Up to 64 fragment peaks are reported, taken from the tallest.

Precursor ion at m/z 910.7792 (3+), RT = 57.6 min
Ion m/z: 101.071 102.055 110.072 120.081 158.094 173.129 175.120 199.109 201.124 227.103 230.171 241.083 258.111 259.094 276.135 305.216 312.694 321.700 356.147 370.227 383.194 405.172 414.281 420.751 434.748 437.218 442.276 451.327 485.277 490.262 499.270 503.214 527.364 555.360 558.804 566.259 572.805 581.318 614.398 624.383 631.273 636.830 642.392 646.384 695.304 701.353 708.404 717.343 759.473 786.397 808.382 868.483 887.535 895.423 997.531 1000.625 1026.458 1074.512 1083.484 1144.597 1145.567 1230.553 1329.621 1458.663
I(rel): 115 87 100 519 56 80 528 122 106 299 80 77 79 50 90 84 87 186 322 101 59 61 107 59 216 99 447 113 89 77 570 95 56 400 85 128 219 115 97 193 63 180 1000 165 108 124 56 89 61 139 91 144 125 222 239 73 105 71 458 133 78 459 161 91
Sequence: [TMTpro]-HLSPEEFQEVFGMSIEEFDR
Confidence in the match: confident
Also possible: none
Precursor error: +7.0 ppm
Cleavages seen: 18 of 19
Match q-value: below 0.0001
Protein match: Actin-binding LIM protein 2 (Ablim2, Q8BL65)
Species: Mus musculus
Observed mass: 2729.316 Da
Residues whose order the peaks leave open: F18-D19
Identified fragments: immonium Q 101.071, immonium E 102.055, immonium H 110.072, immonium F 120.081, y1-NH3 158.094, LS-CO internal 173.129, y1 175.120, PE-CO internal 199.109, LS internal 201.124, PE internal 227.103, EE-H2O internal 241.083, QE internal 258.111, EE internal 259.094, FQ internal 276.135, tag ion 305.216, b3-H2O^2 312.694, b3^2 321.700, PEE internal 356.147, b4^2 370.227, a1 414.281, b5^2 434.748, y3 437.218, b1 442.276, b6-H2O^2 490.262, b6^2 499.270, PEEF internal 503.214, a2 527.364, b2 555.360, y4 566.259, b7^2 572.805, a3 614.398, b3-H2O 624.383, PEEFQ internal 631.273, b8^2 636.830, b3 642.392, y5 695.304, b9^2 701.353, y6 808.382, b5 868.483, y7 895.423, b6 997.531, y8 1026.458, y9 1083.484, b7 1144.597, y10 1230.553, y11 1329.621, y12 1458.663

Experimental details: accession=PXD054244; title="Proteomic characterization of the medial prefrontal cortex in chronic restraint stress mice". Taxon: Mus musculus. Recorded for this sample: material: medial prefrontal cortex. The peptides result from digestion with trypsin. Instrument | Orbitrap Fusion Lumos.